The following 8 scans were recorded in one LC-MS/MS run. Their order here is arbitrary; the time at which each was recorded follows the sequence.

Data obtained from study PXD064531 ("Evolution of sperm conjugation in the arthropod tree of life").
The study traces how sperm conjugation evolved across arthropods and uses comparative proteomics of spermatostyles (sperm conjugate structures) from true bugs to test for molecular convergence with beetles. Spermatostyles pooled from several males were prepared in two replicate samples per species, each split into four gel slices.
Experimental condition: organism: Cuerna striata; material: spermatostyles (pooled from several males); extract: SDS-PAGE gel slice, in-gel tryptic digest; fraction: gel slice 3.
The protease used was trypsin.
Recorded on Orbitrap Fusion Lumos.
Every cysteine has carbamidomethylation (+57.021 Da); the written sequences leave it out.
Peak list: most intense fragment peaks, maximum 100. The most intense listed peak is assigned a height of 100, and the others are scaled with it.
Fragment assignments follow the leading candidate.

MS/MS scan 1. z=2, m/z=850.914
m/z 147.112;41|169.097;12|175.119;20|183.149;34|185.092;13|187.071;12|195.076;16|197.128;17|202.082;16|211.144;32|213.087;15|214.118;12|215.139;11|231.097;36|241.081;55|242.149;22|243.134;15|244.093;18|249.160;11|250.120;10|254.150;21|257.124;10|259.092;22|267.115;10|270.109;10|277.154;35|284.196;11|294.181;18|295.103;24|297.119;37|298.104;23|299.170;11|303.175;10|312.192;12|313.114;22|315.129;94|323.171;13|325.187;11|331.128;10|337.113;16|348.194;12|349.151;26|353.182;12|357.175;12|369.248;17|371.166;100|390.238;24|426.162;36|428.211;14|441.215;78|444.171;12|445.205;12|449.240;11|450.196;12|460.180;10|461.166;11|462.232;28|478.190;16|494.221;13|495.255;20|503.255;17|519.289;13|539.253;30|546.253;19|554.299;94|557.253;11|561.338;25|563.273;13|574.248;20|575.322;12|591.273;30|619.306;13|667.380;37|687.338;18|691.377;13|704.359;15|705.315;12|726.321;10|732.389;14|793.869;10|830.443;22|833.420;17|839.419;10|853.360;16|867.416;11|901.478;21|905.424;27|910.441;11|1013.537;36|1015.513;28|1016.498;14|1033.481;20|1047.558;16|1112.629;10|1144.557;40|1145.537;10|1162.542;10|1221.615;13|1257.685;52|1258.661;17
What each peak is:
- 147.112: y1
- 231.097: a2
- 241.081: b2-H2O
- 259.092: b2
- 297.119: int EGQ-H2O
- 298.104: b3-H2O
- 299.170: int GQL
- 315.129: int EGQ
- 349.151: int NAY
- 357.175: int LEN
- 390.238: int YIL
- 426.162: b4-H2O
- 428.211: int EGQL
- 441.215: y3
- 444.171: b4
- 462.232: int NAYI
- 478.190: int ENAY
- 554.299: y4
- 557.253: b5
- 667.380: y5
- 830.443: y6
- 853.360: b8-H2O
- 901.478: y7
- 1015.513: y8
- 1144.557: y9
What it could be:
#1 EEGQLENAYILYMK | confident
Eluted at 87.6 min

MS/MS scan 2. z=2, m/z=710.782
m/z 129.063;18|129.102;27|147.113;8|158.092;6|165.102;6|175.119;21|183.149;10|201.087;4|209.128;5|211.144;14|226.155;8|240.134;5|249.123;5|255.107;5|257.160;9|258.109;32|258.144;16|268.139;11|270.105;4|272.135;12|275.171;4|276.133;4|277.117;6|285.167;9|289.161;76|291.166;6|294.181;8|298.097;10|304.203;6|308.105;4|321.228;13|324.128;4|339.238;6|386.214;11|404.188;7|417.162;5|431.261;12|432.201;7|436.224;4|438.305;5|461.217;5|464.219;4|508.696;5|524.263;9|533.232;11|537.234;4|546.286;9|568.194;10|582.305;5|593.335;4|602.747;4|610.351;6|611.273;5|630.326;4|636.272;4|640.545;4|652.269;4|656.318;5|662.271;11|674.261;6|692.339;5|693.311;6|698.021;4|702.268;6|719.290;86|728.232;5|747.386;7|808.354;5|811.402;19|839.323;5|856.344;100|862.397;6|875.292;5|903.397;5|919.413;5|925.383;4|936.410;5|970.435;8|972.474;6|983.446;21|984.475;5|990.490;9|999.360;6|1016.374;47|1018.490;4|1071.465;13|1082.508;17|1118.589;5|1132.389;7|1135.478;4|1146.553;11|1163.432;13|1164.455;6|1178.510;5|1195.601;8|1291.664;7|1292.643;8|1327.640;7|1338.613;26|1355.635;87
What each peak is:
- 158.092: y1-NH3
- 175.119: y1
- 258.109: b3
- 272.135: y2-NH3
- 289.161: y2
- 324.128: int HGE
- 404.188: y3
- 508.696: y8^2+
- 533.232: y4
- 662.271: y5
- 702.268: b6
- 719.290: y6
- 839.323: y7-NH3
- 856.344: y7
- 999.360: b9-H2O
- 1016.374: y8
- 1132.389: b10
- 1163.432: y9
What it could be:
#1 GAEFCHGEEDNR | confident
Eluted at 27.4 min

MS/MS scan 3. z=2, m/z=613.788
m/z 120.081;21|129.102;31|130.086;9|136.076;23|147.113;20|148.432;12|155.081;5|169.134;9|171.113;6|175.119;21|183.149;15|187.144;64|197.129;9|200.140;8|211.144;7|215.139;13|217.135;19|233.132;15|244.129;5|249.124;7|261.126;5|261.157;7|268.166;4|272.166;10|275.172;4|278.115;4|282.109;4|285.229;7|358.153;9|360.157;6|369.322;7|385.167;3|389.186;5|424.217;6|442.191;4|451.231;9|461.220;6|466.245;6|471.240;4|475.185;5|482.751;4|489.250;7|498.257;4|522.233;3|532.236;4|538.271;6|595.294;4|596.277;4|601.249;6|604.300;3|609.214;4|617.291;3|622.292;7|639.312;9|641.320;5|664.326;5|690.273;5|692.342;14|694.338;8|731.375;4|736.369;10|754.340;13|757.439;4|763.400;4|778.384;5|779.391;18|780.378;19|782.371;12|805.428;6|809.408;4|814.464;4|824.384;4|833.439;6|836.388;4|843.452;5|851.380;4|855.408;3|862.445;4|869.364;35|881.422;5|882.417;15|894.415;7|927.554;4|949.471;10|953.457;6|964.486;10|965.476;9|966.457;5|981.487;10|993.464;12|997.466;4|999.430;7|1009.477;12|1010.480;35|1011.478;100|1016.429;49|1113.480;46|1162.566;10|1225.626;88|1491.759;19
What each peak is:
- 120.081: imm(F)
- 129.102: y1-H2O
- 130.086: y1-NH3
- 136.076: imm(Y)
- 147.113: y1
- 183.149: a2
- 211.144: b2
- 244.129: y2-NH3
- 261.157: y2
- 360.157: int PFD
- 424.217: y3
- 475.185: int PFDD
- 538.271: y4
- 622.292: y5-NH3
- 639.312: y5
- 690.273: int PFDDTN
- 754.340: y6
- 869.364: y7
- 1016.429: y8
- 1113.480: y9
What it could be:
#1 LPFDDTNYNK | confident
Eluted at 61.1 min

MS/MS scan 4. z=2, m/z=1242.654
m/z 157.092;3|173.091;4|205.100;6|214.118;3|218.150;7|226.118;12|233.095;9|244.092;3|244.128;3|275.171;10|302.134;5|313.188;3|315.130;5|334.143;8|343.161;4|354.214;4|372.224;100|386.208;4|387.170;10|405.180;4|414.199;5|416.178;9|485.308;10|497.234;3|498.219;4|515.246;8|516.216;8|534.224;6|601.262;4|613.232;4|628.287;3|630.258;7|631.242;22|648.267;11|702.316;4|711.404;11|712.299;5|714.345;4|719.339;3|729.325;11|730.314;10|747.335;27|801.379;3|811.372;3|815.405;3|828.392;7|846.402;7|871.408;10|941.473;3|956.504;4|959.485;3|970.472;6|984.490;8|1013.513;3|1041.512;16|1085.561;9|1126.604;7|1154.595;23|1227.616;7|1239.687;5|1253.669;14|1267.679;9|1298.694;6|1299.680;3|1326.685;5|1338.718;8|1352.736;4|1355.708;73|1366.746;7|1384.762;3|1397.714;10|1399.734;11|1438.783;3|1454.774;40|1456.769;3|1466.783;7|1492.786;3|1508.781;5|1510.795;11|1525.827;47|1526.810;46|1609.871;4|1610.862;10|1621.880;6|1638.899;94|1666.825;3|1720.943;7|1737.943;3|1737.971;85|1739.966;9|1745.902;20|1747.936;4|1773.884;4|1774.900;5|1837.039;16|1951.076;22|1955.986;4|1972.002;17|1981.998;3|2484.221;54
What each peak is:
- 173.091: int TA
- 205.100: a2
- 214.118: int NV
- 218.150: y2
- 226.118: int PGA
- 233.095: b2
- 244.092: int EN
- 275.171: y3
- 302.134: int TAE
- 313.188: int NVV
- 315.130: int AEN
- 334.143: b3
- 343.161: int ENV
- 354.214: y4-H2O
- 372.224: y4
- 387.170: b4-H2O
- 405.180: b4
- 414.199: int AENV
- 416.178: int TAEN
- 485.308: y5
- 516.216: b5-H2O
- 534.224: b5
- 601.262: int PNYPE
- 630.258: b6-H2O
- 631.242: b6-NH3
- 648.267: b6
- 711.404: y7
- 714.345: int PNYPEI
- 719.339: a7
- 729.325: b7-H2O
- 730.314: b7-NH3
- 747.335: b7
- 828.392: b8-H2O
- 846.402: b8
- 941.473: b9-H2O
- 959.485: b9
- 1085.561: y10
- 1126.604: y22^2+
- 1298.694: y12
- 1355.708: y13
- 1399.734: b14
- 1454.774: y14
- 1508.781: y15-NH3
- 1621.880: y16-NH3
- 1638.899: y16
- 1720.943: y17-NH3
- 1737.971: y17
- 1745.902: a17
- 1773.884: b17
- 1774.900: b17 13C
- 1837.039: y18
- 1951.076: y19
- 1981.998: b19-H2O
What it could be:
#1 TMTAENVVIAVGGRPNYPEIPGAK | confident
Eluted at 82.9 min

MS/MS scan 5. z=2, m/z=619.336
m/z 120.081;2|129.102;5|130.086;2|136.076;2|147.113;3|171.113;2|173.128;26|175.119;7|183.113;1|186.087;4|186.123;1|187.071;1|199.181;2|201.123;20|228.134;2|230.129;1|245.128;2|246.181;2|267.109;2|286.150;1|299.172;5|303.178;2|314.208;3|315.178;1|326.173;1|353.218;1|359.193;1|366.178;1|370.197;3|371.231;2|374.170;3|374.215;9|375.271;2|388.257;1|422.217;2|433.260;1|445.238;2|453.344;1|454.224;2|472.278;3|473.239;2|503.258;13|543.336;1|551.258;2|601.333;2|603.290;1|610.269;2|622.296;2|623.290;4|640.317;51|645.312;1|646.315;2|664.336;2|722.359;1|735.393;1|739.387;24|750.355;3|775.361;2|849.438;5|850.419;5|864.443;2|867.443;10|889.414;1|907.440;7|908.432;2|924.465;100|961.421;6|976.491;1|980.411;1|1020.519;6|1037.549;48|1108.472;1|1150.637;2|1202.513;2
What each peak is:
- 171.113: int IG
- 173.128: a2
- 175.119: y1
- 183.113: b2-H2O
- 186.087: int GQ
- 201.123: b2
- 228.134: int QV
- 267.109: int HE
- 286.150: y2-NH3
- 299.172: int IGQ
- 303.178: y2
- 314.208: b3
- 353.218: b4-H2O
- 366.178: int VHE
- 370.197: y6^2+
- 371.231: b4
- 374.215: y3
- 422.217: int GQVH
- 454.224: y8-NH3^2+
- 503.258: y4
- 623.290: y5-NH3
- 640.317: y5
- 722.359: y6-NH3
- 739.387: y6
- 849.438: y7-H2O
- 850.419: y7-NH3
- 867.443: y7
- 907.440: y8-NH3
- 924.465: y8
- 1020.519: y9-NH3
- 1037.549: y9
- 1150.637: y10
What it could be:
#1 SLIGQVHEAQR | confident
Eluted at 41.9 min

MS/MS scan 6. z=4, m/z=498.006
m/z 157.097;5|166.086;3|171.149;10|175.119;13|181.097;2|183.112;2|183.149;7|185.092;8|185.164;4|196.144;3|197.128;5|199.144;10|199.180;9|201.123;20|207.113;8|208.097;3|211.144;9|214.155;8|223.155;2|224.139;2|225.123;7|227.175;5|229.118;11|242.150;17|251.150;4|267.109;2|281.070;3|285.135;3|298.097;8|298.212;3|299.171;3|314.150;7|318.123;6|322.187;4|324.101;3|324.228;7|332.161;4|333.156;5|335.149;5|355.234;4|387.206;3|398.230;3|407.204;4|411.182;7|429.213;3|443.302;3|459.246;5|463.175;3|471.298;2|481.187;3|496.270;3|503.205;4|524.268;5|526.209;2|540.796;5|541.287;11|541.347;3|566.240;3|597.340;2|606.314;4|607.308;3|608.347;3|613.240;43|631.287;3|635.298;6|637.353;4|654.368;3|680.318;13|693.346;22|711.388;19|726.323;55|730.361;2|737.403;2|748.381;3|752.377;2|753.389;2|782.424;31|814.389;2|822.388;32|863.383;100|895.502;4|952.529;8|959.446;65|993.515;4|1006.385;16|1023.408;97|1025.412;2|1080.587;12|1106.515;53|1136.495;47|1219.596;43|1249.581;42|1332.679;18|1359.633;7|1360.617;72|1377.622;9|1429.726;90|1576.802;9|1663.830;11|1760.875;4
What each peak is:
- 175.119: y1
- 201.123: a2
- 229.118: b2
- 314.150: int PSF-H2O
- 322.187: y2
- 324.228: int PLL
- 332.161: int PSF
- 407.204: y9^3+
- 429.213: int PSFP
- 459.246: y3
- 471.298: int FPLL
- 606.314: y4
- 693.346: y5
- 822.388: y6
- 959.446: y7
- 1106.515: y8
- 1219.596: y9
- 1332.679: y10
- 1429.726: y11
- 1576.802: y12
- 1663.830: y13
- 1760.875: y14
What it could be:
#1 VEPSFPLLFHESFHFR | confident
Eluted at 97.2 min

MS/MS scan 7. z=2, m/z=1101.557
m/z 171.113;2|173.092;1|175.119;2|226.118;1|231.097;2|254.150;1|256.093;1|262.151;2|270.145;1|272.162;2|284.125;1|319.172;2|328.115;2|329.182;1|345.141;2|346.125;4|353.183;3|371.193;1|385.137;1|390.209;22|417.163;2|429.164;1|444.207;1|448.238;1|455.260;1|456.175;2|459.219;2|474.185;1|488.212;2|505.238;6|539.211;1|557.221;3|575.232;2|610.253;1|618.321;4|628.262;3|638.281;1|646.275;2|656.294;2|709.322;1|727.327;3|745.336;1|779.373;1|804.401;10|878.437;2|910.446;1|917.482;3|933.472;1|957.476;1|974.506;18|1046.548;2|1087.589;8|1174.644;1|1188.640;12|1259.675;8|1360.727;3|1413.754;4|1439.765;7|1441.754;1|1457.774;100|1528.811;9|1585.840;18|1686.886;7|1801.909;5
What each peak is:
- 171.113: b2
- 173.092: int AT
- 175.119: y1
- 226.118: int GAP
- 231.097: int TE
- 254.150: b3-H2O
- 262.151: y2
- 270.145: int APT
- 272.162: b3
- 319.172: y3
- 328.115: int TED-H2O
- 345.141: int DTGA
- 346.125: int TED
- 371.193: int PTAT
- 390.209: y4
- 417.163: int ATED
- 488.212: y5-NH3
- 505.238: y5
- 618.321: y6
- 656.294: b7-H2O
- 727.327: b8-H2O
- 745.336: b8
- 804.401: y7
- 917.482: y8
- 957.476: y9-NH3
- 974.506: y9
- 1087.589: y10
- 1188.640: y11
- 1259.675: y12
- 1360.727: y13
- 1439.765: y14-H2O
- 1457.774: y14
- 1528.811: y15
- 1585.840: y16
- 1686.886: y17
- 1801.909: y18
What it could be:
#1 VATEDTGAPTATIGLWIDAGSR | confident
Eluted at 111.6 min

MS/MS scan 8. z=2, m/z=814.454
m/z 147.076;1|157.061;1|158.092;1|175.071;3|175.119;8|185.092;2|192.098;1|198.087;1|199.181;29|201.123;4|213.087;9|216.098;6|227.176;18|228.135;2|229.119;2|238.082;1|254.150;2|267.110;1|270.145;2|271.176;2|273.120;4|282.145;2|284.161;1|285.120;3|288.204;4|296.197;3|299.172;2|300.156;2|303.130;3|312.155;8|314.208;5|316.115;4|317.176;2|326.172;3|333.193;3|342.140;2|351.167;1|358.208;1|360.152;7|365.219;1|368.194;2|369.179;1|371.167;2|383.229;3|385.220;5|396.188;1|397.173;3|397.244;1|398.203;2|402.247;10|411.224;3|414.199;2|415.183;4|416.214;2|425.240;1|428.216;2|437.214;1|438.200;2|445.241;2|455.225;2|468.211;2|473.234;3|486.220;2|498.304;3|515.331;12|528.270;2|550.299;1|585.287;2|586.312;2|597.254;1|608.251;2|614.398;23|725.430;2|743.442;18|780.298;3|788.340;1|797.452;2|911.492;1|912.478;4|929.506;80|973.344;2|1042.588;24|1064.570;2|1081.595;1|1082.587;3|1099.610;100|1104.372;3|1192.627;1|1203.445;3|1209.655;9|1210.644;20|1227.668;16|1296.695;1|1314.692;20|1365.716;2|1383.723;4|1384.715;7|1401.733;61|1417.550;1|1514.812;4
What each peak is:
- 147.076: int SS-CO
- 157.061: int SS-H2O
- 158.092: y1-NH3
- 175.071: int SS
- 175.119: y1
- 198.087: int SQ-H2O
- 199.181: a2
- 201.123: int LS
- 216.098: int SQ
- 227.176: b2
- 228.135: int IN
- 229.119: int ID
- 271.176: y2-NH3
- 273.120: int SQG
- 285.120: int SSQ-H2O
- 288.204: y2
- 296.197: b3-H2O
- 299.172: int QGI
- 300.156: int IDA
- 303.130: int SSQ
- 314.208: b3
- 316.115: int DAE
- 360.152: int SSQG
- 383.229: b4-H2O
- 385.220: y3-NH3
- 402.247: y3
- 414.199: int QGID
- 415.183: int DAEV
- 416.214: int LSSQ
- 498.304: y4-NH3
- 515.331: y4
- 614.398: y5
- 725.430: y6-H2O
- 743.442: y6
- 797.452: y7-NH3
- 911.492: y8-H2O
- 912.478: y8-NH3
- 929.506: y8
- 1042.588: y9
- 1081.595: y10-H2O
- 1082.587: y10-NH3
- 1099.610: y10
- 1210.644: y11-NH3
- 1227.668: y11
- 1296.695: y12-H2O
- 1314.692: y12
- 1383.723: y13-H2O
- 1384.715: y13-NH3
- 1401.733: y13
- 1514.812: y14
What it could be:
#1 ILSSQGIDAEVINLR | confident
Eluted at 84.6 min